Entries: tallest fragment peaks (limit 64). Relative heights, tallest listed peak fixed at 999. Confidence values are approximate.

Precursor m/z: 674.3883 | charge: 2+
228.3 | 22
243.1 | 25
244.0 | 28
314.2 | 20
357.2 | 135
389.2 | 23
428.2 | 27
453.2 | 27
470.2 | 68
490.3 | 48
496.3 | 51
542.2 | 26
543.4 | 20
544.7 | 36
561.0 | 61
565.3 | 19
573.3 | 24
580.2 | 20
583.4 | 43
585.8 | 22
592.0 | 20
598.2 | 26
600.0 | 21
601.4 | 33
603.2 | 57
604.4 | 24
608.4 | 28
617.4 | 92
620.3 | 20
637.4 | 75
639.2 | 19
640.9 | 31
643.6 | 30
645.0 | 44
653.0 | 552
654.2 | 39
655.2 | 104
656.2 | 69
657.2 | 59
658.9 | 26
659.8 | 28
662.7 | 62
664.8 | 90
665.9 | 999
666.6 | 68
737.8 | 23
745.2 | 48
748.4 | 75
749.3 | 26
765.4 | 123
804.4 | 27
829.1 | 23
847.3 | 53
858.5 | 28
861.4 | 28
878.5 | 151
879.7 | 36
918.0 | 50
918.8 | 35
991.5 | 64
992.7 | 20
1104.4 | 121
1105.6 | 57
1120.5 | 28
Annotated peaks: y(3) +NKK = 389.2 | y(4) +T = 490.3 | y(5) +F = 637.4 | y(6) +Q = 765.4 | y(7) +L = 878.5 | y(8) +I = 991.5 | y(8)++ = 496.3 | y(10)++ +LE = 617.4 | b(3) +(carb)-ALE = 357.2 | b(4) +I = 470.2 | b(5) +L = 583.4 | b(7) +QF = 858.5 | y(5)-NH3 = 620.3 | y(6)-NH3 = 748.4 | y(7)-NH3 = 861.4 | b(5)-H2O = 565.3 | y(6)-NH3 M+1 = 749.3 | y(7) M+1 = 879.7 | y(8) M+1 = 992.7
Plausible peptides:
1. (carb)-ALEILQFTNKK (0.85)
2. other (0.15)
Elemental formula: C61H102N16O18
Precursor mass error: +4.6 ppm
Share of listed intensity explained: 26%
Bond coverage: 7 of 10
Protein: Large ribosomal subunit protein uL22 (rplV, A0A1E7YTX1)
Position in protein: 32-42
Species: Acidithiobacillus caldus
Order not shown by the fragments: L2-E3, N9-K11

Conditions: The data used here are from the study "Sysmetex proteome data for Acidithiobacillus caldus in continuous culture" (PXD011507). Sample: Acidithiobacillus caldus. The sample: strain: DSM 8584; genome: GCF_000175575.2; setting: axenic continuous culture, 38 °C; medium: Mackintosh basal salt medium with 5 mM potassium tetrathionate, pH 2.0. The proteins were cleaved with trypsin. Instrument: LTQ Orbitrap Elite; fragmentation: CID. Fragment tolerance: 0.5 m/z.